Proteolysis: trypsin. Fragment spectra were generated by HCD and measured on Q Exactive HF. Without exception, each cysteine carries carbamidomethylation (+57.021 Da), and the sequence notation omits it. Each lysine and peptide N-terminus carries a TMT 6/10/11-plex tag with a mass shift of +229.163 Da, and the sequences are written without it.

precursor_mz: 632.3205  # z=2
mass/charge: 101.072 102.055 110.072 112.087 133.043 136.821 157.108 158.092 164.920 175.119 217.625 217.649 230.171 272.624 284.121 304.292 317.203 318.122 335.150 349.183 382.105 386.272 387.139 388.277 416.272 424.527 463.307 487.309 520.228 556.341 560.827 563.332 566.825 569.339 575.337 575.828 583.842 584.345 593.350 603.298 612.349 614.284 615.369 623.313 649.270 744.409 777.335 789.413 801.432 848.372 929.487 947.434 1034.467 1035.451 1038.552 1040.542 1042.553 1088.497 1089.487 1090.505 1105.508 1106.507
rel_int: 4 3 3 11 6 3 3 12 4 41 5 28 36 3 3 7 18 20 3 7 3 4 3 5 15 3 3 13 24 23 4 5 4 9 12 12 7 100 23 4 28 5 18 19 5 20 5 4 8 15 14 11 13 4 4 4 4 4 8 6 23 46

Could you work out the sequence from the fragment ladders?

Precursor m/z = 632.3205, charge = 2+, neutral mass = 1262.626 Da.

The y ions, taken from the C-terminus, build up from water plus a proton (19.018):
y1 175.119: +156.101 = R
y2 335.150: +160.031 = C(+57.02)
y4 520.228: +185.078 = maybe A + N, or G + Q; order not shown
y5 649.270: +129.042 = E
y6 777.335: +128.065 = Q
y7 848.372: +71.037 = A
y8 947.434: +99.062 = V
Going from the last y ion to the whole peptide (MH+): 316.20 = S with the terminal +229.16

Series: b; read from: N-terminus; start: a proton (1.007):
b1 317.203: +316.196 = S with the terminal +229.16
b2 416.272: +99.069 = V
b3 487.309: +71.037 = A
b4 615.369: +128.060 = Q
b5 744.409: +129.040 = E
b6 801.432: +57.023 = G
b7 929.487: +128.055 = Q
From the final b ion to the full peptide (MH+, water subtracted): 316.14 = maybe C(+57.02) + R; order not shown

matched_peptide = SVAQEGQCR; calculated_mass = 1262.624 Da.

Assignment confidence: high
Fragment assignments:
| m/z | ion |
|---|---|
| 101.072 | imm Q |
| 102.055 | imm E |
| 112.087 | imm R-NH3 |
| 133.043 | imm C(cam) |
| 157.108 | y1-H2O |
| 158.092 | y1-NH3 |
| 175.119 | y1 |
| 230.171 | intact tag |
| 317.203 | b1 |
| 318.122 | y2-NH3 |
| 335.150 | y2 |
| 388.277 | a2 |
| 416.272 | b2 |
| 487.309 | b3 |
| 520.228 | y4 |
| 615.369 | b4 |
| 623.313 | parent-H2O^2 |
| 649.270 | y5 |
| 744.409 | b5 |
| 777.335 | y6 |
| 801.432 | b6 |
| 848.372 | y7 |
| 929.487 | b7 |
| 947.434 | y8 |